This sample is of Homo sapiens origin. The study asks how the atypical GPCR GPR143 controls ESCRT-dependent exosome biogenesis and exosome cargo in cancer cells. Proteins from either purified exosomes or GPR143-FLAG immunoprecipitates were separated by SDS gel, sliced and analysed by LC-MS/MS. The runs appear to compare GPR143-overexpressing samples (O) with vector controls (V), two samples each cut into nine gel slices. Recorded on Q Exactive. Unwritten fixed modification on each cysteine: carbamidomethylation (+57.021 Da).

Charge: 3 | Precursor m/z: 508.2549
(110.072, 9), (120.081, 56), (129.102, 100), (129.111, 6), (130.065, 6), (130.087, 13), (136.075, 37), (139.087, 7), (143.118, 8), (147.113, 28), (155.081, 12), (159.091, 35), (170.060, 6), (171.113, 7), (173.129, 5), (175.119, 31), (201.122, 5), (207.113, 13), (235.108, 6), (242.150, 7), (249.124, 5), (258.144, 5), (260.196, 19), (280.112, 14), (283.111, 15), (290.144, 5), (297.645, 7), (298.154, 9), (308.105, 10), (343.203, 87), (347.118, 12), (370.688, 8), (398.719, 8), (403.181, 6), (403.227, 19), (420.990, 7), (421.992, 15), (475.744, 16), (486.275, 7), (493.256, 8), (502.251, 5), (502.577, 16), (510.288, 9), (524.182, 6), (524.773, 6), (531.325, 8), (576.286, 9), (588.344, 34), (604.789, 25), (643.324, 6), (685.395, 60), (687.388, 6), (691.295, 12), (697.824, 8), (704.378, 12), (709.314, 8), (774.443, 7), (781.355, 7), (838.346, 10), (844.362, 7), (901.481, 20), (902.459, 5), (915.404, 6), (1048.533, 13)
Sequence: KWCFSEPGKLDR (secure)
Mods: only the fixed ones
Molecular formula: C68H103N19O19S
Monoisotopic mass: 1521.7398 Da
Share of listed intensity explained: 56%
Taxon: Homo sapiens
Observed mass: 1521.743 Da
Order not shown by the fragments: none
Fragment matches: imm(F) (120.081), imm(R) (129.111), int(PG) (155.081), imm(W) (159.091), y1 (175.119), int(FS-CO) (207.113), int(FS) (235.108), int(CF-CO) (280.112), y2 (290.144), b2-NH3 (298.154), int(CF) (308.105), y6++ (343.203), int(WC) (347.118), y7-H2O++ (398.719), y3 (403.227), prec-H2O+++ (502.251), prec-NH3+++ (502.577), int(CFSE) (524.182), y9++ (524.773), y4 (531.325), y5 (588.344), y10++ (604.789), y6 (685.395), b5-H2O (691.295), y11++ (697.824), b5 (709.314), b6 (838.346), y8 (901.481), y9 (1048.533)